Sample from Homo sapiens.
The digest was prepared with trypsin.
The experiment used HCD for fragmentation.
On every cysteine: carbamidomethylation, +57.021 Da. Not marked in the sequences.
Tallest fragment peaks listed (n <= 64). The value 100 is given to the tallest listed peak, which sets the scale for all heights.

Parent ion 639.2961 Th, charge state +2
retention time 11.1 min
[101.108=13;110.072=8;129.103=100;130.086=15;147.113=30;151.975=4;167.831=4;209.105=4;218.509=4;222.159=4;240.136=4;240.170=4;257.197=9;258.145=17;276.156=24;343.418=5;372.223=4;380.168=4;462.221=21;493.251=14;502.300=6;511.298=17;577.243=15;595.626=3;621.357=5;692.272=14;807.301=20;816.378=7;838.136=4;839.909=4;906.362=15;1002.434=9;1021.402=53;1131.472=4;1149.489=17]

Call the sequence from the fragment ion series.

Precursor at m/z 639.2961 and 2+, hence neutral mass 1276.578 Da.

Stepping through the y ions from the C-terminus, beginning from water plus a proton (19.018):
y1 147.113: +128.095 = K
y2 276.156: +129.043 = E
y 462.221: +186.065 = a mass that would fit W, or A + D, or E + G
y 577.243: +115.022 = D
y 692.272: +115.029 = D
y 807.301: +115.029 = D
y 906.362: +99.061 = V
y 1021.402: +115.040 = D
y 1149.489: +128.087 = K
Remaining mass between the last y ion and MH+: 128.10 = K

Beginning at a proton (1.007), read the b ions from the N-terminus:
b2 257.197: +256.190 = perhaps K + K
b3 372.223: +115.026 = D
b 816.378: +444.155 = unidentified residues
b 1002.434: +186.056 = a mass that would fit A + D, or E + G
b 1131.472: +129.038 = E
From the last b ion to the whole peptide (MH+, less water): 128.10 = K

Sequence with mass gaps: KKDVDDD[186.056 Da]EK.

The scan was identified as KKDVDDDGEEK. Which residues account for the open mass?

The gap of 186.056 is GE, calculated 186.064.
The peptide's calculated mass is 1276.578 Da.

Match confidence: firm
Assigned peaks:
m/z 147.113: y1+
m/z 276.156: y2+
m/z 462.221: y4+
m/z 577.243: y5+
m/z 692.272: y6+
m/z 807.301: y7+
m/z 906.362: y8+
m/z 1021.402: y9+
m/z 1149.489: y10+
m/z 257.197: b2+
m/z 372.223: b3+
m/z 816.378: b7+
m/z 1002.434: b9+
m/z 1131.472: b10+
m/z 129.103: y1-H2O+
m/z 130.086: y1-NH3+
m/z 258.145: y2-H2O+
m/z 240.170: b2-NH3+
m/z 101.108: a1+